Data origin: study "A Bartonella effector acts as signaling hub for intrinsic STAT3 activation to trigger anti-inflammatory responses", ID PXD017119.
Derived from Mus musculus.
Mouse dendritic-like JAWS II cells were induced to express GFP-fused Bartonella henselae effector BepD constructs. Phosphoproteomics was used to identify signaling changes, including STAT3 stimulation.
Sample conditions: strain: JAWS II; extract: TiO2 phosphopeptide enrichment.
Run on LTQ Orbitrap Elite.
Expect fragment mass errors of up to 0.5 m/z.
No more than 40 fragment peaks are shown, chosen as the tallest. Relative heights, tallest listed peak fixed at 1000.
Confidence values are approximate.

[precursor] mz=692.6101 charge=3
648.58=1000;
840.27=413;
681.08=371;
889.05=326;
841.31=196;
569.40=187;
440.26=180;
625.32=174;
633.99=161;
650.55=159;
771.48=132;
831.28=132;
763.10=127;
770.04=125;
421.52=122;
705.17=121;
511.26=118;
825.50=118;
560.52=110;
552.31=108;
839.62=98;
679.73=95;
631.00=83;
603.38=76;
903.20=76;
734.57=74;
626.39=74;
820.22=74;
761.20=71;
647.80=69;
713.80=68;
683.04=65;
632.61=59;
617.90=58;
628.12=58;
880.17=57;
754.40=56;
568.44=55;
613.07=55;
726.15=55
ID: GNKHDDGTQS(ph)DSENAGAHR [0.75] / GNKHDDGT(ph)QSDSENAGAHR [0.20]
Source protein: Centrosomal protein of 170 kDa (Cep170, Q6A065)
Fragment matches, assuming the first: 440.26 y4 | 511.26 y5 | 625.32 y6 | 754.40 y7 | 705.17 y13^2 | 763.10 y14^2 | 820.22 y15^2 | 889.05 y16^2 | 552.31 b5 | 825.50 b8 | 713.80 y14-H3PO4^2 | 771.48 y15-H3PO4^2 | 569.40 b11-H3PO4^2 | 734.57 b14-H3PO4^2 | 770.04 b15-H3PO4^2